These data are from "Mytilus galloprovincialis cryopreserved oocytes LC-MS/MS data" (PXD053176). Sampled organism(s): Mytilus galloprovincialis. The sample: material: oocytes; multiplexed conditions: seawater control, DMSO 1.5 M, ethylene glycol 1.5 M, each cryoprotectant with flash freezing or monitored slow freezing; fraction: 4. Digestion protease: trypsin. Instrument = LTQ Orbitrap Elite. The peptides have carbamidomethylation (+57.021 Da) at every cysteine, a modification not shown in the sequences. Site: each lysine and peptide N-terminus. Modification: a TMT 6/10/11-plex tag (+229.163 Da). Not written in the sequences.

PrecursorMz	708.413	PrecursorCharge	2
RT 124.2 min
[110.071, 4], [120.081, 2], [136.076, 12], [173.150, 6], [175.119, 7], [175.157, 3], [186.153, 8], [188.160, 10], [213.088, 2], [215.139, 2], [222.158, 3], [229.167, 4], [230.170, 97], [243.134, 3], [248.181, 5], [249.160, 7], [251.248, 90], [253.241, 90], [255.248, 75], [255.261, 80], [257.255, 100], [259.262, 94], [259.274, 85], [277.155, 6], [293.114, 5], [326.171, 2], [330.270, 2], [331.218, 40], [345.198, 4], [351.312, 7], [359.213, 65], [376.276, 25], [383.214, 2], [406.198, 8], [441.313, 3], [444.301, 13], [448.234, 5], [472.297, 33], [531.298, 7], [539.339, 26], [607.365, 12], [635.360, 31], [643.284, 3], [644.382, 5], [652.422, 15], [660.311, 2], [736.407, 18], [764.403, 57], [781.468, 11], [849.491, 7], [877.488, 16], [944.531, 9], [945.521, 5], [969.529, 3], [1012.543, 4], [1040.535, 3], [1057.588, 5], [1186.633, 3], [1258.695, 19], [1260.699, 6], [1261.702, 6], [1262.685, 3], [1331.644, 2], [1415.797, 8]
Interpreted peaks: 136.076 immonium Y, 230.170 tag ion, 331.218 a1, 359.213 b1, 376.276 y1, 406.198 internal LYE, 444.301 a2, 472.297 b2, 539.339 y2, 607.365 a3, 635.360 b3, 652.422 y3, 736.407 a4, 764.403 b4, 781.468 y4, 849.491 a5, 877.488 b5, 944.531 y5
Top hit: ELYELYK (confidence 0.99)
Chemical formula: C62[13C]8H108N10[15N]2O18
Monoisotopic mass: 1414.8114 Da
Share of listed intensity explained: 38%
Cleavages seen: 6 of 6
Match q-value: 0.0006
Organism: Mytilus galloprovincialis